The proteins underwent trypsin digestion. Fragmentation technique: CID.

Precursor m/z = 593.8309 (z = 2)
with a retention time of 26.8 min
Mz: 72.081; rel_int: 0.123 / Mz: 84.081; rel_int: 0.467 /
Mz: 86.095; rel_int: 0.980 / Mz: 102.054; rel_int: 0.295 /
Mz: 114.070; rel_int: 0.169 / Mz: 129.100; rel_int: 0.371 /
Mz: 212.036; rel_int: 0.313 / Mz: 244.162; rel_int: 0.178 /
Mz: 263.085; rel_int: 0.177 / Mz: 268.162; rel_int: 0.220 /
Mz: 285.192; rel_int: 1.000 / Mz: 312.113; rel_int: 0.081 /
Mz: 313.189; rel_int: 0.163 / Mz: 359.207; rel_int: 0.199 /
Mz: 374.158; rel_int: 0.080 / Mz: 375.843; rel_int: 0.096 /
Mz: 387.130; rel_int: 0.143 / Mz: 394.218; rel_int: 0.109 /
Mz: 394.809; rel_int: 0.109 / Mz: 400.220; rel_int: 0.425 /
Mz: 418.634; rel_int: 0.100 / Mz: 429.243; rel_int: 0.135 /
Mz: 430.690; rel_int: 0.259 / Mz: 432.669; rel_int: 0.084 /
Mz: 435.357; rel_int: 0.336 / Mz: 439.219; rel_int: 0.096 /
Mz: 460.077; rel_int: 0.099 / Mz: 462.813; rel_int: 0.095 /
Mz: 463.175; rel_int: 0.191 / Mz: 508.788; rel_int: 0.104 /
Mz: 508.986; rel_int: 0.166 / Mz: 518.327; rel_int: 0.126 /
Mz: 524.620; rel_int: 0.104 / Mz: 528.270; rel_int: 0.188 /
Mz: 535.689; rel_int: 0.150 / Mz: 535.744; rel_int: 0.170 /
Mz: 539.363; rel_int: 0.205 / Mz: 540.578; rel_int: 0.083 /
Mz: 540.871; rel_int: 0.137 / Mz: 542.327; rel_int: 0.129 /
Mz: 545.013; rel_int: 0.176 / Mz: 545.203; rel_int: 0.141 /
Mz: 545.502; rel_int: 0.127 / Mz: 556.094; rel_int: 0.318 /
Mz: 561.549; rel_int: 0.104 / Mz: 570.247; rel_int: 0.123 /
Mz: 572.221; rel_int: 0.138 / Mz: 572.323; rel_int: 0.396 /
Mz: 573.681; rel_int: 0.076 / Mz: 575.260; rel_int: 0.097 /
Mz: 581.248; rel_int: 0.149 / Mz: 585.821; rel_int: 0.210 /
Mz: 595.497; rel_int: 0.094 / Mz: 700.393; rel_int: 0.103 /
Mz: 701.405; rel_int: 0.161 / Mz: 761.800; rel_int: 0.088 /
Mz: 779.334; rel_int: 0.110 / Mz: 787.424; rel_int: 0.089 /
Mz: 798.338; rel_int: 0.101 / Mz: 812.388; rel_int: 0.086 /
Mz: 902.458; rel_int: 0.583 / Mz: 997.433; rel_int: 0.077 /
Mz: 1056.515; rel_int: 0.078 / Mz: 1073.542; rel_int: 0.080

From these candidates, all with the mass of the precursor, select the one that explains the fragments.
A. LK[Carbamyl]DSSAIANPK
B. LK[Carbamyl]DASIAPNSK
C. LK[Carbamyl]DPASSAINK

LK[Carbamyl]DSSAIANPK, listed as A.

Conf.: probable, 90%
Peak labels: b2 at 285.192, L/I immonium at 86.095, y9 at 902.458, K-NH3 immonium at 84.081, b3 at 400.220, y1-H2O at 129.100, b2-NH3 at 268.162, y10-H2O++ at 528.270, y2 at 244.162, y4 at 429.243, y5 at 542.327, y8++ at 394.218, y7 at 700.393, y8 at 787.424, y10 at 1073.542, y10-NH3 at 1056.515